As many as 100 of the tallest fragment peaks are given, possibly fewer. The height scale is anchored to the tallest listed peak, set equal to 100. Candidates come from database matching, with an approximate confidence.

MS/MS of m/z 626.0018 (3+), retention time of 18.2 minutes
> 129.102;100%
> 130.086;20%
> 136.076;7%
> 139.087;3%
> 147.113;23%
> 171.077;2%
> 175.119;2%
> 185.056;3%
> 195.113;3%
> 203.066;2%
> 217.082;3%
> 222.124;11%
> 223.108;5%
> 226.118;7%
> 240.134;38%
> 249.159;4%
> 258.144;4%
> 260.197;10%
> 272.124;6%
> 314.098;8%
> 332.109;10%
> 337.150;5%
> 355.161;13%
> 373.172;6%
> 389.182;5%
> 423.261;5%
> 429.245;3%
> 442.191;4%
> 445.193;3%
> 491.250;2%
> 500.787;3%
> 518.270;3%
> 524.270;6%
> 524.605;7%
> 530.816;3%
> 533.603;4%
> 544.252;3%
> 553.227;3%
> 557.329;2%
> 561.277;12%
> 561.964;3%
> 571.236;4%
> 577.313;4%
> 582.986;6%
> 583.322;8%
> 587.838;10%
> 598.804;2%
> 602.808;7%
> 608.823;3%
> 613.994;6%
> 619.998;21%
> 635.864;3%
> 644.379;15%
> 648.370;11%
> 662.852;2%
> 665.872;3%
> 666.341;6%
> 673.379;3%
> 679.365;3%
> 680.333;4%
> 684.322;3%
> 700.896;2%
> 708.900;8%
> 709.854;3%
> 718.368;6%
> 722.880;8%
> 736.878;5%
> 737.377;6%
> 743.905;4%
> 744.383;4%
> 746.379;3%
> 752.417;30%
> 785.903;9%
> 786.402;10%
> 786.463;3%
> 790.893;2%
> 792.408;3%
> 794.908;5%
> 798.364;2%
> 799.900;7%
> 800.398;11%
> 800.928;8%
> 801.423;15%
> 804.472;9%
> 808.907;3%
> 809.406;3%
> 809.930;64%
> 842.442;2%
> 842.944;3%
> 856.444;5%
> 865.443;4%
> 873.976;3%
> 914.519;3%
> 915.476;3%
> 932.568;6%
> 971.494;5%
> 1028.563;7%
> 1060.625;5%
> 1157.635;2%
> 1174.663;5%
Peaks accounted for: 147.113 y1, 260.197 y2, 423.261 y3, 648.370 y5, 804.472 y6, 932.568 y7, 1060.625 y8, 530.816 y8^2, 1174.663 y9, 587.838 y9^2, 644.379 y10^2, 708.900 y11^2, 752.417 y12^2, 809.930 y13^2, 873.976 y14^2, 582.986 y14^3, 258.144 b2, 373.172 b3, 808.907 b13^2, 865.443 b14^2, 129.102 y1-H2O, 130.086 y1-NH3, 1157.635 y9-NH3, 635.864 y10-NH3^2, 743.905 y12-NH3^2, 800.928 y13-H2O^2, 801.423 y13-NH3^2, 240.134 b2-H2O, 355.161 b3-H2O, 442.191 b4-H2O, 571.236 b5-H2O, 684.322 b6-H2O, 798.364 b7-H2O, 718.368 b12-H2O^2, 799.900 b13-H2O^2, 800.398 b13-NH3^2, 856.444 b14-H2O^2, 619.998 prec-H2O^3, 185.056 DS-H2O internal, 203.066 DS internal, 217.082 SE internal, 226.118 PQ internal, 314.098 DSE-H2O internal, 332.109 DSE internal, 389.182 PQY internal, 445.193 DSEL internal, 136.076 immonium Y, 583.322 y14^3 isotope, 809.406 b13^2 isotope
Putative peptide: EKDSELNQKRPQYIK
Confidence in the match: 99%
Other contenders: none
PTMs: none | Formula: C81H134N24O27 | Monoisotopic mass: 1874.9850 Da | Explained intensity: 71% | Organism: Homo sapiens | Order not shown by the fragments: P11-Q12

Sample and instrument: Derived from Homo sapiens. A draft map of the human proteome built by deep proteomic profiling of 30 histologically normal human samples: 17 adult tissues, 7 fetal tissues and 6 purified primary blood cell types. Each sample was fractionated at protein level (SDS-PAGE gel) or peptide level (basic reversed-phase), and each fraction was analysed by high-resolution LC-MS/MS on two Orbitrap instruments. The sample: clinical group: histologically normal; time: fetal; material: testis; extract: basic reversed-phase peptide fractionation; method: basic reversed-phase fractionation, LTQ Orbitrap Elite; fraction: 09. Digestion of the proteins employed trypsin. Note that fragmentation was by HCD.